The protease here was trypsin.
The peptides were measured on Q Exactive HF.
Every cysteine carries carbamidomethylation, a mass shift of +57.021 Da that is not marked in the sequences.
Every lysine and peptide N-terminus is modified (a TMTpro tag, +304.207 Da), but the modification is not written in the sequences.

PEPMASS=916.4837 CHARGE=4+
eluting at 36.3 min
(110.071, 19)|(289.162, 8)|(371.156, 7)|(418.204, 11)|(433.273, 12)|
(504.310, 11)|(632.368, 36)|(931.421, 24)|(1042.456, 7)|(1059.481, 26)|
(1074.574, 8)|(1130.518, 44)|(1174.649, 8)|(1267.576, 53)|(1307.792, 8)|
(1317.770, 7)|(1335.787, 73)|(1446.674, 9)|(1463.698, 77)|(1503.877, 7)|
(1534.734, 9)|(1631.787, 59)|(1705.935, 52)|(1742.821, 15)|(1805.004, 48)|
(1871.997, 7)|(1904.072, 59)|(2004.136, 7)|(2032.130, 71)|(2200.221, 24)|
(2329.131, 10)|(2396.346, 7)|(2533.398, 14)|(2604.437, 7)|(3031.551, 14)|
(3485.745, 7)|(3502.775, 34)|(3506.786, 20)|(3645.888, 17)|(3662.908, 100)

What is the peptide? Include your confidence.
QAQPSSKPASDVVQPAPVHAQGQVNDENR (almost certain)

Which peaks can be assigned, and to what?
3662.908 precursor, 1463.698 y13, 1335.787 b7, 2032.130 b14, 1631.787 y15, 1904.072 b13, 1267.576 y11, 1705.935 b11, 1805.004 b12, 1130.518 y10, 632.368 b3, 1059.481 y9, 931.421 y8, 2200.221 b16, 110.071 H immonium, 1742.821 y16-NH3, 3031.551 y26, 2533.398 b19, 433.273 b1, 418.204 y3, 504.310 b2, 1534.734 y14, 1446.674 y13-NH3, 1307.792 a7, 289.162 y2, 1503.877 b9, 1317.770 b7-H2O, 2604.437 b20, 1042.456 y9-NH3, 371.156 PASD internal, 2004.136 a14, 2396.346 b18

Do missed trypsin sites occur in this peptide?
The peptide contains none.

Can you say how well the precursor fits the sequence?
Using the theoretical m/z of 916.4837, one obtains an error of 0.0 ppm.